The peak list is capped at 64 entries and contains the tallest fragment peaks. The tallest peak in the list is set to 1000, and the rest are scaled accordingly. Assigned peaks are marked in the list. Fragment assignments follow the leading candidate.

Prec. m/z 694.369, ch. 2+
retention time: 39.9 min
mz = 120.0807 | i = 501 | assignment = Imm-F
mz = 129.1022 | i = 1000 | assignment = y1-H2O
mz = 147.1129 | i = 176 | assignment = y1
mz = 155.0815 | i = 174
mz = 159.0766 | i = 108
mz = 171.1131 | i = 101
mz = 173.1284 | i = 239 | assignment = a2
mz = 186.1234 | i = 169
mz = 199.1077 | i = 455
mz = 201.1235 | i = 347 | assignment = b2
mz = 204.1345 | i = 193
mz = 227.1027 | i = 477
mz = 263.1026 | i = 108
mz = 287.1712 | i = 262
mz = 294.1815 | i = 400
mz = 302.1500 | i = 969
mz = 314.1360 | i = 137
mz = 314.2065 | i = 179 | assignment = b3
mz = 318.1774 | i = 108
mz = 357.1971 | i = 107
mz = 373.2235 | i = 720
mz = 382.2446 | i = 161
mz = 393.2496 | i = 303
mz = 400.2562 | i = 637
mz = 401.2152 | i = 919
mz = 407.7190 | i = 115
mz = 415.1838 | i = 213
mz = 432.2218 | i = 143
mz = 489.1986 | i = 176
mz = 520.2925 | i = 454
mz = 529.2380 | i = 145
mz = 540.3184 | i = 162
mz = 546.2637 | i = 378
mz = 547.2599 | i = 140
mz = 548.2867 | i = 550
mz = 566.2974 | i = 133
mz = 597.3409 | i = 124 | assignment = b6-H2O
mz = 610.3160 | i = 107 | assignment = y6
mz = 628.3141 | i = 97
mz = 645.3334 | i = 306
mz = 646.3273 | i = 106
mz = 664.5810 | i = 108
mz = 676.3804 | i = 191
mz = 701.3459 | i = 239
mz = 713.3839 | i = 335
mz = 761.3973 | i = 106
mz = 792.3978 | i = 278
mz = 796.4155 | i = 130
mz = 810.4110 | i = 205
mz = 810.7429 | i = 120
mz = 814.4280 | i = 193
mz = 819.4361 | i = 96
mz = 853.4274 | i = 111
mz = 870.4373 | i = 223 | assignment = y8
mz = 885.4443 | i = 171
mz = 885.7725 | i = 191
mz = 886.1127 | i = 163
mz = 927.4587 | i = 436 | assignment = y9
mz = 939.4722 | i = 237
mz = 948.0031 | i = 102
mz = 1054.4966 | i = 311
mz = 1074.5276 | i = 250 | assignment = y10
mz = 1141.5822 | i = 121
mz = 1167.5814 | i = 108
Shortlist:
  SLLFGPYAGFSTK (near certain)
Chemical formula: C67H98N14O18 | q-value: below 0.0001 | Protein match: Probable malate:quinone oxidoreductase (mqo, F0RFI2) | Position in protein: 310-322 | Organism: Cellulophaga lytica | Precursor neutral mass: 1386.723 Da | Order not shown by the fragments: S1-L2, P6-Y7, A8-T12

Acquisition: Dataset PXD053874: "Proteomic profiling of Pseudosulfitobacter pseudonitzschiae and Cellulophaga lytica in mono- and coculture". The study's record names Cellulophaga lytica and Pseudosulfitobacter pseudonitzschiae. Experimental condition: material: cells from agar colonies; medium: RMAR agar (1.2% agar). Digest: trypsin. Tandem mass spectra were obtained on Orbitrap Exploris 480 by means of HCD fragmentation.